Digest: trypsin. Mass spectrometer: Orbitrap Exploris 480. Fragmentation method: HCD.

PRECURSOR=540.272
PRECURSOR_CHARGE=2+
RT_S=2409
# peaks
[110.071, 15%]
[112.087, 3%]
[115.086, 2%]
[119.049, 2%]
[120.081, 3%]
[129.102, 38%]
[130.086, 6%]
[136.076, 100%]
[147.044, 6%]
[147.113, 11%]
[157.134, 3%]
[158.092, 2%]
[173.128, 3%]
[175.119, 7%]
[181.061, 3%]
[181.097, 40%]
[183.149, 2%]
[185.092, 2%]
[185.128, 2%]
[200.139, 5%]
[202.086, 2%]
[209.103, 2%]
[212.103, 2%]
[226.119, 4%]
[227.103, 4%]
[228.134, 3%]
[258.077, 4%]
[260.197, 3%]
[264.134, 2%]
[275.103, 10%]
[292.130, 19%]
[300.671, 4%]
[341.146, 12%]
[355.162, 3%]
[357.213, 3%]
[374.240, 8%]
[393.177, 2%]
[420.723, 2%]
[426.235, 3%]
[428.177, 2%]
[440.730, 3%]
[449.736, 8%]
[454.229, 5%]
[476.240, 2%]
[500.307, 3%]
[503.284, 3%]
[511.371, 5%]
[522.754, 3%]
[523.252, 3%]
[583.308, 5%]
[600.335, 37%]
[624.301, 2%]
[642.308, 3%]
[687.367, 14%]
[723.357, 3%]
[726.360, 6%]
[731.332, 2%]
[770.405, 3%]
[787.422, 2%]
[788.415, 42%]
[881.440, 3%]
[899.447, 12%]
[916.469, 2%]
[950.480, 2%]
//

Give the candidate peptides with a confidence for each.
YQTSPENLK (almost certain, 99%)

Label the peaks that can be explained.
129.102: y1-H2O, 130.086: y1-NH3, 136.076: immonium Y, 147.113: y1, 185.092: int. SP, 200.139: int. NL-CO, 227.103: int. PE, 228.134: int. NL, 260.197: y2, 264.134: a2, 275.103: b2-NH3, 292.130: b2, 300.671: y5 2+, 341.146: int. PEN, 357.213: y3-NH3, 374.240: y3, 393.177: b3, 428.177: int. SPEN, 449.736: y8-H2O 2+, 454.229: int. PENL, 503.284: y4, 583.308: y5-NH3, 600.335: y5, 687.367: y6, 770.405: y7-H2O, 788.415: y7, 899.447: y8-NH3, 916.469: y8

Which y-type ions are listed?
y1, y2, y3, y4, y5, y6, y7 and y8.

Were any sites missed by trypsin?
Missed cleavages: none.

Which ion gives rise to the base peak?
At m/z 136.076: immonium Y, corresponding to the immonium ion of tyrosine.